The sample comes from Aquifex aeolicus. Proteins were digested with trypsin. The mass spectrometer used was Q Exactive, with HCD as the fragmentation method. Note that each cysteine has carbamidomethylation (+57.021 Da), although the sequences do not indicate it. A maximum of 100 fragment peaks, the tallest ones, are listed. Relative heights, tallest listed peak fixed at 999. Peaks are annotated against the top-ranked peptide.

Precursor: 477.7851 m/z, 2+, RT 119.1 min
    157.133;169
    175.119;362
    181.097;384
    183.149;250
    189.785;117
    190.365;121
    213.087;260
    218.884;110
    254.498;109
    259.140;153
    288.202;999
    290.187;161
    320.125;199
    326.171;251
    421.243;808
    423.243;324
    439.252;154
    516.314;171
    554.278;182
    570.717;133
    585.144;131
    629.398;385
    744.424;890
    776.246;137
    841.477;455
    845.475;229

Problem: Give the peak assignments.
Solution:
y1: 175.119
a2: 183.149
internal PD: 213.087
y2: 288.202
b3: 326.171
y7(2+): 421.243
b4: 439.252
y4: 516.314
internal PDLID: 554.278
y5: 629.398
y6: 744.424
y7: 841.477

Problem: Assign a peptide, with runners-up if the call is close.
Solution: LPDLIDLR, probability 99%